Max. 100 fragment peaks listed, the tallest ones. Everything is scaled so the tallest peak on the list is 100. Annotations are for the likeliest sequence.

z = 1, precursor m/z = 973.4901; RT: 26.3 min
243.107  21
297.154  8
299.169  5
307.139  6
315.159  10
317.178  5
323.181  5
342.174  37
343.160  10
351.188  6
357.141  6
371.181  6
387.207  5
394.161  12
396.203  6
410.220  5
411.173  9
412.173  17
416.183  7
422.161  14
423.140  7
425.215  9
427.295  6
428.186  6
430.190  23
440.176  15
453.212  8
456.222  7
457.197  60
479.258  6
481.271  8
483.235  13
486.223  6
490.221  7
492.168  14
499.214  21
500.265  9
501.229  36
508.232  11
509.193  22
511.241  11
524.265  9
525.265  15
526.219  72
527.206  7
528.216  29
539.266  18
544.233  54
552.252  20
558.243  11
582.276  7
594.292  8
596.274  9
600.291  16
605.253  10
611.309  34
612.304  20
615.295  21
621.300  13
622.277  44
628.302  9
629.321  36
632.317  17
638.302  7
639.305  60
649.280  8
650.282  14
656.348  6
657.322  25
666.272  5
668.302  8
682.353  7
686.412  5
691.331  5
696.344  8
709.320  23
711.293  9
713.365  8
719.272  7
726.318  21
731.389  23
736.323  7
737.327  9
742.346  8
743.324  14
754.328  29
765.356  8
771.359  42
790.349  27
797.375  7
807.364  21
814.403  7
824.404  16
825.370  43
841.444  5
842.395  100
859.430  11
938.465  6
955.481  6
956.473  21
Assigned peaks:
y3 +NAL	317.178
y6 +DSI	632.317
y7 +V	731.389
b2 +NQ	243.107
b3 +V	342.174
b4 +D	457.197
b5 +S	544.233
b6 +I	657.322
b7 +N	771.359
b8 +A	842.395
y3-H2O	299.169
y5-NH3	500.265
y6-NH3	615.295
y8-H2O	841.444
b4-NH3	440.176
b5-H2O	526.219
b5-NH3	527.206
b6-H2O	639.305
b7-NH3	754.328
b8-NH3	825.370
a6	629.321
a8	814.403
parent-H2O	955.481
parent-NH3	956.473
SIN-H2O internal	297.154
SIN internal	315.159
QVD internal	343.160
QVDS internal	430.190
Call: NQVDSINAL - confident, 99%
Theoretical neutral mass: 972.4876 Da
Matched intensity: 48%
Bond coverage: 7 of 8
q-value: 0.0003
Neutral mass: 972.483 Da
Order not shown by the fragments: N1-Q2

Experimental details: Sampled organism(s): Homo sapiens. The sample: material: pleural effusion cells; clinical group: epithelioid malignant pleural mesothelioma; extract: HLA class I peptides (W6/32 immunoprecipitation). Prep note: protease digestion skipped. Instrument: Bruker Daltonics timsTOF series.